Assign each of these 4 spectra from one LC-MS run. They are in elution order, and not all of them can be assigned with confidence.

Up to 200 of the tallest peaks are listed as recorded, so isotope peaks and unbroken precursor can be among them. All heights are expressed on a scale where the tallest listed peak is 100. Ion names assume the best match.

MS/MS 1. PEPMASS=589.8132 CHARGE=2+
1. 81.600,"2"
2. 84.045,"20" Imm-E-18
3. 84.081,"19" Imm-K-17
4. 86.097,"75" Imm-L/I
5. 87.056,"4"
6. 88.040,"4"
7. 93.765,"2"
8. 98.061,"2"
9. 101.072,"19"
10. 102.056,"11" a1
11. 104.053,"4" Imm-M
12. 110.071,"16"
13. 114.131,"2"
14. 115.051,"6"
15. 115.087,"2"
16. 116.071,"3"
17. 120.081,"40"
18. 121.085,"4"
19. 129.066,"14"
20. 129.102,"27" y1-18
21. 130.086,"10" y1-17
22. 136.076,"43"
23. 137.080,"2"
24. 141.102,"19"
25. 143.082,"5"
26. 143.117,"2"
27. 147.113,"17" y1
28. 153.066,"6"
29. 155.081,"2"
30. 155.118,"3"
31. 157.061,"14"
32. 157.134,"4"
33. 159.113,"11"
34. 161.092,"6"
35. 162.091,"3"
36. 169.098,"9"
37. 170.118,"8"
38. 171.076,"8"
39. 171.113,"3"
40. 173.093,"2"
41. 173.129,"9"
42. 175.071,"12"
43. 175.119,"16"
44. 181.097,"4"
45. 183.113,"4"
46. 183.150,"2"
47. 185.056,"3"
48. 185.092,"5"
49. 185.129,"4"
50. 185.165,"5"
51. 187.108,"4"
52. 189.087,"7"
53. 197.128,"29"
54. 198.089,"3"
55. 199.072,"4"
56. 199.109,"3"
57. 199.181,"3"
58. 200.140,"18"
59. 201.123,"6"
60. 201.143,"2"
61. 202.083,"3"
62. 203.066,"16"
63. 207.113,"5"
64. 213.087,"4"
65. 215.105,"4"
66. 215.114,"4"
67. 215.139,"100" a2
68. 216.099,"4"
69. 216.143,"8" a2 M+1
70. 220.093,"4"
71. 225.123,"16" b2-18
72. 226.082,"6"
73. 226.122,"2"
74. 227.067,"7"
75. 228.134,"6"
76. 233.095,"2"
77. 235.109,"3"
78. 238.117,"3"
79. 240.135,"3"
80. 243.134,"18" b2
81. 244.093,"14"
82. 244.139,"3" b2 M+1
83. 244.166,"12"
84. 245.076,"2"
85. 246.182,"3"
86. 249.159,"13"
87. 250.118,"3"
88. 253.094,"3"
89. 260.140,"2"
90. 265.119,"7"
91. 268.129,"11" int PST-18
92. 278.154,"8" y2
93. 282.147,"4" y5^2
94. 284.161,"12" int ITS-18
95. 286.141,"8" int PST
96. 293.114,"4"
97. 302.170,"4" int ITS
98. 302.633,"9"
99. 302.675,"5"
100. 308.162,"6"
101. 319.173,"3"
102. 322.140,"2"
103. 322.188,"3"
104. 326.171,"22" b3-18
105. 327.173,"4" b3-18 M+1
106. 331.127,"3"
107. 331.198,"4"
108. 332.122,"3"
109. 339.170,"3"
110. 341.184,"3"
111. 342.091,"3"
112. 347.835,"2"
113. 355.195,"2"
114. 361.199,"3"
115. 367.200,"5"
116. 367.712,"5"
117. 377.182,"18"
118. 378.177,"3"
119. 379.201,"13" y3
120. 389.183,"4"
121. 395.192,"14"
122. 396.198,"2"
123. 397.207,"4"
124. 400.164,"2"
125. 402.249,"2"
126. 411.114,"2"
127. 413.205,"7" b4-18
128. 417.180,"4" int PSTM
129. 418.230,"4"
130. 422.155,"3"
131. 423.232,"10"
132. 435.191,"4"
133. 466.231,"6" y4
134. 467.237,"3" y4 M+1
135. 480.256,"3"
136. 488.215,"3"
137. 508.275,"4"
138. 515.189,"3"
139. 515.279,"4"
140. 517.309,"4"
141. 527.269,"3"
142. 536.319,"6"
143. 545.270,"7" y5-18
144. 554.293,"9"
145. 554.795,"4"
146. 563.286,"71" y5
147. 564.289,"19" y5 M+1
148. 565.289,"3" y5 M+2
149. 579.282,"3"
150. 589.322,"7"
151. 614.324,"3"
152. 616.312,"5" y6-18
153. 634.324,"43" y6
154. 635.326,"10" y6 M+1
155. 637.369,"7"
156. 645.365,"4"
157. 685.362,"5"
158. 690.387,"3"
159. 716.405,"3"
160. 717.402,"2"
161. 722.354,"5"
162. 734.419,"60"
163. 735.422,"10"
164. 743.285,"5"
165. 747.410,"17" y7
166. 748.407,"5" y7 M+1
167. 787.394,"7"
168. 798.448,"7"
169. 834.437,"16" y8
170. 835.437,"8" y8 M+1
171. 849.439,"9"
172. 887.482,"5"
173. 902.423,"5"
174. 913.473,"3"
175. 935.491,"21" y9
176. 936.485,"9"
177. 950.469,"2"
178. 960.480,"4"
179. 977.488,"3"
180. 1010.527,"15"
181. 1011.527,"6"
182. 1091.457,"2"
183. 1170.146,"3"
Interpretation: EITSLAPSTMK isolated at M+1
Estimated confidence: very likely
Likely interfering peptide: SDQDPTLTFR [z=2] - 175.119 (y1) | 203.066 (b2) | 322.188 (y2) | 331.127 (b3) | 423.232 (y3) | 536.319 (y4) | 637.369 (y5) | 734.419 (y6)

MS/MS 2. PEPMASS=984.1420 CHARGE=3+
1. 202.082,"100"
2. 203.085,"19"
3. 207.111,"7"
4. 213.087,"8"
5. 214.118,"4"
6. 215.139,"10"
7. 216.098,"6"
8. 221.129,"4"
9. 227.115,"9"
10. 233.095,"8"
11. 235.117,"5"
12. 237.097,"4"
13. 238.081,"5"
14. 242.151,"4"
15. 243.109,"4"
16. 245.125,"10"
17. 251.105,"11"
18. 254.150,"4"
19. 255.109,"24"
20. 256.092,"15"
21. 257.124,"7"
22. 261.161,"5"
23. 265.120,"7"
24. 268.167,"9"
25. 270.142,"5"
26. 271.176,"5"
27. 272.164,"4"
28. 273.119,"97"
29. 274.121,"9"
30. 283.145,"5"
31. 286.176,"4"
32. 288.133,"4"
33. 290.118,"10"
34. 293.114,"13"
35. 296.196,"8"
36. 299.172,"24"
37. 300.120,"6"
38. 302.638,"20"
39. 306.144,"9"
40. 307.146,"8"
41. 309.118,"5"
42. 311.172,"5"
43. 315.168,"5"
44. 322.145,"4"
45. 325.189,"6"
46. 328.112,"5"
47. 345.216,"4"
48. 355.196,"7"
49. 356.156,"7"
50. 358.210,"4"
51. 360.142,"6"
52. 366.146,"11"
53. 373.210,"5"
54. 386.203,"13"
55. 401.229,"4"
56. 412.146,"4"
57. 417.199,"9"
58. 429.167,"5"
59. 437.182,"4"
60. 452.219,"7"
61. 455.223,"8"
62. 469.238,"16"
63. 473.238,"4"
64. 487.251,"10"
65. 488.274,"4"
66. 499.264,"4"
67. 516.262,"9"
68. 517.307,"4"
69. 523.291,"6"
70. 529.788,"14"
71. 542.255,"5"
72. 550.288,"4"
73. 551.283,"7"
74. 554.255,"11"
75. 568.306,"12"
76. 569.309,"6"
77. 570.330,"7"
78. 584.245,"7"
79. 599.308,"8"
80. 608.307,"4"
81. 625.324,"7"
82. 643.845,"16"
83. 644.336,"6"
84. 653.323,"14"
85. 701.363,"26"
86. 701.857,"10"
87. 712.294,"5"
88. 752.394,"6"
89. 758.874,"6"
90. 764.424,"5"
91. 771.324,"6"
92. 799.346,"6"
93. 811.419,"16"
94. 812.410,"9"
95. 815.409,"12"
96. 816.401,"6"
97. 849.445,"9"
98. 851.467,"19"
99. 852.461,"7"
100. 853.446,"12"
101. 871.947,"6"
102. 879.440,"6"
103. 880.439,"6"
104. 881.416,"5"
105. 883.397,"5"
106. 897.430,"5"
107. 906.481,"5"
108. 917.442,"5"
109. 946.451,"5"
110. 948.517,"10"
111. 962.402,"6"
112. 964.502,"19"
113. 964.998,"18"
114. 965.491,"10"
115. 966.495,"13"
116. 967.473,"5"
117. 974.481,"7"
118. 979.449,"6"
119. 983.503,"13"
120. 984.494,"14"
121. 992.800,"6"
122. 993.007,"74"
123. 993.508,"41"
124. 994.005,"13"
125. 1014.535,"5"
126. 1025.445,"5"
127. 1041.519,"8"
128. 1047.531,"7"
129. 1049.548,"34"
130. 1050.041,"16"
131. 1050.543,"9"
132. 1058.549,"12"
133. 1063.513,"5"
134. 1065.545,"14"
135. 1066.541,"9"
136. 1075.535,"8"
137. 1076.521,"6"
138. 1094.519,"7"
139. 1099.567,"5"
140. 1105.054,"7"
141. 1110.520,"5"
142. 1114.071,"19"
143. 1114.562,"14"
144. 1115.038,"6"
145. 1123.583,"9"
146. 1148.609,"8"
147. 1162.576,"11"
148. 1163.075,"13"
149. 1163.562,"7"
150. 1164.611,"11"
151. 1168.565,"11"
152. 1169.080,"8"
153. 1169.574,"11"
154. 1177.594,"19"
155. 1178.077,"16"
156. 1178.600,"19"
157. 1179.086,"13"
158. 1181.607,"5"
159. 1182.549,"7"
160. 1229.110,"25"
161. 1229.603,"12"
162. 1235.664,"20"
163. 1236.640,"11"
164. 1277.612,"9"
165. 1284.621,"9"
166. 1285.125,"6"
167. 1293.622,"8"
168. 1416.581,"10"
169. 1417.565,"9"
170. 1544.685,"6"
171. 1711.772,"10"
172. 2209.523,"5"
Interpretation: unassigned

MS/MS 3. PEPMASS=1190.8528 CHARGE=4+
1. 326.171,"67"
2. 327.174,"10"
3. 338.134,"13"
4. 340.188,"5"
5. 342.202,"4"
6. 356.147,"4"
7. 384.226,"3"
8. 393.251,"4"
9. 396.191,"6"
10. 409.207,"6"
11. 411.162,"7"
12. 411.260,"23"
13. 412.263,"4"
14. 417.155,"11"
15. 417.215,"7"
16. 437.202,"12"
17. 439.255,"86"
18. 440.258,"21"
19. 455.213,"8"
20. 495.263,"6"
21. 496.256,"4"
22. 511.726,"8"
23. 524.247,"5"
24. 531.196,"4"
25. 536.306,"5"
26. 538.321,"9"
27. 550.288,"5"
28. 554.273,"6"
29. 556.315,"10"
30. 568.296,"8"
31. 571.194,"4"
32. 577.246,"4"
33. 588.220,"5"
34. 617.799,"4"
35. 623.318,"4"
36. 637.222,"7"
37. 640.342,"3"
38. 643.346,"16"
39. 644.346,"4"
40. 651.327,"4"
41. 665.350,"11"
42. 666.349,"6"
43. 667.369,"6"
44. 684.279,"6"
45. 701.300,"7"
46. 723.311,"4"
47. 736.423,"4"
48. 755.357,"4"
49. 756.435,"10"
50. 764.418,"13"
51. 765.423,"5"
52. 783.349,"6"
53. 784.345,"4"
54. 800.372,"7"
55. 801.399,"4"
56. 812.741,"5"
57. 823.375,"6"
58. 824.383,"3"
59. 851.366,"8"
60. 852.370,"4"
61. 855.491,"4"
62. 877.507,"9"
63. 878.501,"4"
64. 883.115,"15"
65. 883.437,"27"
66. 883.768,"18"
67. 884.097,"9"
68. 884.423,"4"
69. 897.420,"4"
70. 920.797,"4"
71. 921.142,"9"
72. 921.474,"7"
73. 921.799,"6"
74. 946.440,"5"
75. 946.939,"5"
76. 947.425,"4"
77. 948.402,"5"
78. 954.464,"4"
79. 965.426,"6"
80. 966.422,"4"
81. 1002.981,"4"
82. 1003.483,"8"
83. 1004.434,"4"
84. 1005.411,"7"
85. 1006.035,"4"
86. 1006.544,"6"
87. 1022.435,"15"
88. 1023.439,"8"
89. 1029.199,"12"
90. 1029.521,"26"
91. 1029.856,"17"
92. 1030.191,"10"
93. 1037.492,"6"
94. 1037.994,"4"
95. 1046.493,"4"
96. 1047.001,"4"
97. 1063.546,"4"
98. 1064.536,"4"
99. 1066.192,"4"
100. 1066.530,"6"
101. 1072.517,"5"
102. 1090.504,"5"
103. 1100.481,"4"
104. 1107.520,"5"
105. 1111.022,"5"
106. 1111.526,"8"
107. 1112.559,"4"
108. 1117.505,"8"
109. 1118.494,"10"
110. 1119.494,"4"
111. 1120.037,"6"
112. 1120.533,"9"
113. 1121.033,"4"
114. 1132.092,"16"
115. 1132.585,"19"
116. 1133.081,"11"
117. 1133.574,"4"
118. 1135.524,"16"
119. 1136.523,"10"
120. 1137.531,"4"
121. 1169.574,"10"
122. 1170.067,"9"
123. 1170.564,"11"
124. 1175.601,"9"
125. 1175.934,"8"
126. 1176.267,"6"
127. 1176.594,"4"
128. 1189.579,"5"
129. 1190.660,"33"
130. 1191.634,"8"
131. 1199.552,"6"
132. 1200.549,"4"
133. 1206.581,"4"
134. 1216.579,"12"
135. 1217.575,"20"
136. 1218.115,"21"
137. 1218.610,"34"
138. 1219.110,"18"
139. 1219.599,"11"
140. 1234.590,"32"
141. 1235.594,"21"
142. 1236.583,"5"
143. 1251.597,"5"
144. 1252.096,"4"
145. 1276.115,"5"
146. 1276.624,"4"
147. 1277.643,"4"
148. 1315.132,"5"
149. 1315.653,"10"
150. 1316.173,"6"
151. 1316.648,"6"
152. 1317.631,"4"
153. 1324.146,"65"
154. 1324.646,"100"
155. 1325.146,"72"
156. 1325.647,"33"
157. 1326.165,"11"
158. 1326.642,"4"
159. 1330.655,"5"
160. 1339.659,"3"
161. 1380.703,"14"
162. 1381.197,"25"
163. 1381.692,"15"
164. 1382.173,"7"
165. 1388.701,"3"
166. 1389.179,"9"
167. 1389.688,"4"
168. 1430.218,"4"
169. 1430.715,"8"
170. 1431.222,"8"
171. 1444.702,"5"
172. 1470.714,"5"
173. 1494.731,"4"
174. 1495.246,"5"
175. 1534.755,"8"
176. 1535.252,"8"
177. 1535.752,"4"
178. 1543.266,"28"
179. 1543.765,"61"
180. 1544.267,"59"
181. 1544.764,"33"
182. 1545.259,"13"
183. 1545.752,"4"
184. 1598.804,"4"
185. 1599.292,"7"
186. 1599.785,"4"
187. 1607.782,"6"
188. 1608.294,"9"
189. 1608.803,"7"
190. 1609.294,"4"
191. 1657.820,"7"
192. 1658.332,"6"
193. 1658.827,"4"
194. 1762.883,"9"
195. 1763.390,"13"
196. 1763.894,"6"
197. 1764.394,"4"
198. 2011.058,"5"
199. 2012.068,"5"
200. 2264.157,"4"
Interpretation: not identified

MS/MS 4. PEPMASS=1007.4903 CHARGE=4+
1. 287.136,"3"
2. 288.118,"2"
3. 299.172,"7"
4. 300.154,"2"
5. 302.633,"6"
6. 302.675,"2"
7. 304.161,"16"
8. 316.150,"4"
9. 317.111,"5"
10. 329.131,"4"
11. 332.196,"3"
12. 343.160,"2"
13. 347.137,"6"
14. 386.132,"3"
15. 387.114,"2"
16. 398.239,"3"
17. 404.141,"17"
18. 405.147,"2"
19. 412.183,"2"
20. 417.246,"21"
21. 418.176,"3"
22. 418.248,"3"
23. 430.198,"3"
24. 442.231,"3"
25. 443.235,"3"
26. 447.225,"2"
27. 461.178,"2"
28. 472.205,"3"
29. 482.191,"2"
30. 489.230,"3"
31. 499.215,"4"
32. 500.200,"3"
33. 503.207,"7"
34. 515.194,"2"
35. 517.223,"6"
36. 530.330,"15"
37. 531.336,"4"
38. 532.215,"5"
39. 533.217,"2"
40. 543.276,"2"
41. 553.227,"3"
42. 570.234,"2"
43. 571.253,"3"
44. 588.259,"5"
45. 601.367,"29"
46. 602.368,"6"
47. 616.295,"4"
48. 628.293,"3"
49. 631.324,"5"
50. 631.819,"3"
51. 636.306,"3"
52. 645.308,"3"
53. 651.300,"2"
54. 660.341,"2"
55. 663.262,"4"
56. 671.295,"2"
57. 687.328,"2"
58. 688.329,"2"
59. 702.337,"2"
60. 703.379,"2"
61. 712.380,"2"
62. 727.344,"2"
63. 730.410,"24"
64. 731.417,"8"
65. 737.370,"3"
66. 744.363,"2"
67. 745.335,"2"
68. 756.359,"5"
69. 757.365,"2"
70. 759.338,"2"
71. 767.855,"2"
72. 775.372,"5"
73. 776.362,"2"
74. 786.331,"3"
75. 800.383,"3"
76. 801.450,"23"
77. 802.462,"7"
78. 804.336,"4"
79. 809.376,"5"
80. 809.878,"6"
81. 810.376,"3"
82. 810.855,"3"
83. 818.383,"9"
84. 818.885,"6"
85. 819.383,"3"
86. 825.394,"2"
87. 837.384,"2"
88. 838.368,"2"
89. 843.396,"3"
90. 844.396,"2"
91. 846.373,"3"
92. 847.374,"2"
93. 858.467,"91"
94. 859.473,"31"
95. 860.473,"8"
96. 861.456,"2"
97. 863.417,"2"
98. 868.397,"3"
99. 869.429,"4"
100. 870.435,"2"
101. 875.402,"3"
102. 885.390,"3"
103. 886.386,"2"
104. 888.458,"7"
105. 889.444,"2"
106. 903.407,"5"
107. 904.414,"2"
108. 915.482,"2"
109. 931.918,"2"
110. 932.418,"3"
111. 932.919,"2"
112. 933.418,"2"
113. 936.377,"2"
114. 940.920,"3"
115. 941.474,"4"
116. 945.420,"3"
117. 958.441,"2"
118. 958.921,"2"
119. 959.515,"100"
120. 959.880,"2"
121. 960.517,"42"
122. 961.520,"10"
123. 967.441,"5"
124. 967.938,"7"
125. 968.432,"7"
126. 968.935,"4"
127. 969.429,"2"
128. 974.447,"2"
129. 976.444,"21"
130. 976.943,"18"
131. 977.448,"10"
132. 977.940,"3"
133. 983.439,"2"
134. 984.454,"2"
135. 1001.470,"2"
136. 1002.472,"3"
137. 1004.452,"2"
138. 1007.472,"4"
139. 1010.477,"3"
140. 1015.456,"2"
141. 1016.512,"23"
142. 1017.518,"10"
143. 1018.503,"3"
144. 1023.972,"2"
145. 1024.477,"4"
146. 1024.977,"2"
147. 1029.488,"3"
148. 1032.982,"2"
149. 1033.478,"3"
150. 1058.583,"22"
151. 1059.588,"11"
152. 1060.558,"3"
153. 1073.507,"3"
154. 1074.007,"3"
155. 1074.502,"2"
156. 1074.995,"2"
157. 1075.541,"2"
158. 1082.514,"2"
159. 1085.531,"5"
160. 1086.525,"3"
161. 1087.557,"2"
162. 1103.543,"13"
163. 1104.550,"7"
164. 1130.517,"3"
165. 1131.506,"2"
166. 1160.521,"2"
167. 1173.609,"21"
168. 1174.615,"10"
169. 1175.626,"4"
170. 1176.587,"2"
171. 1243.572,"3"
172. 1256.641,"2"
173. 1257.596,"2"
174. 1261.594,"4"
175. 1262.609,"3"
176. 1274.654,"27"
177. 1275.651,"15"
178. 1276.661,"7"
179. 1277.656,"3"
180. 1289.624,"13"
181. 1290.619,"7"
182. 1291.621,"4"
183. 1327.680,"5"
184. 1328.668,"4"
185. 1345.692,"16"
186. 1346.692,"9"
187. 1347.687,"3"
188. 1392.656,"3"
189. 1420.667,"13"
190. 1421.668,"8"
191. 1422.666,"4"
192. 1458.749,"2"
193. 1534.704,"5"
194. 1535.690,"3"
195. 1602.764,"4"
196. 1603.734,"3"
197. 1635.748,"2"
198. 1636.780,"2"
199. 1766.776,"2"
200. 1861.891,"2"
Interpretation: not identified

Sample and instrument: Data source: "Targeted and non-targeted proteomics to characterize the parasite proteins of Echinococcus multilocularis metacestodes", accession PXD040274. Sample species: Echinococcus multilocularis. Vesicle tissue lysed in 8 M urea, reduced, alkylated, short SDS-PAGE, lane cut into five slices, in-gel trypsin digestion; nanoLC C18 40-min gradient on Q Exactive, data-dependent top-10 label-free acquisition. The sample: material: metacestode vesicle tissue; method: nanoLC C18, Q Exactive, data-dependent label-free. The proteins were cleaved with trypsin. Ions fragmented via HCD.